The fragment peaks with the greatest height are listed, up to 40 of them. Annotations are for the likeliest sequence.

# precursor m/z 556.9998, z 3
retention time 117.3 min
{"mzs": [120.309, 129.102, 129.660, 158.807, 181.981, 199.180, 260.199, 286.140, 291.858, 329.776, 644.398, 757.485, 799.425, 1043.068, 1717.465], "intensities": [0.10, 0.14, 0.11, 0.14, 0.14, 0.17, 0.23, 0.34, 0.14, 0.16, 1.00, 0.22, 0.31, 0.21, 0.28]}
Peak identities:
m/z 129.102: y1-H2O
m/z 260.199: y2
m/z 286.140: internal IGD
m/z 644.398: y6
m/z 757.485: y7
m/z 799.425: b7
Best candidate: VLKEVDDLIGDIVLK
Confidence in the match: 90%
Close rivals: none close
PTMs: none; Chemical formula: C76H133N17O24; Theoretical neutral mass: 1667.9709 Da; Intensity explained: 61%; Backbone bonds with an ion: 4 of 14; Protein match: Bis(5'-adenosyl)-triphosphatase enpp4 (Enpp4, Q8BTJ4); Order not fixed by the main ion series: V1-D7, G10-V13, L14-K15

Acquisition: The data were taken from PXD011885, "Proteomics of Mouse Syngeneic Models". Organism of origin: Mus musculus. Enzyme used for proteolysis: trypsin. Acquisition: HCD on Q Exactive.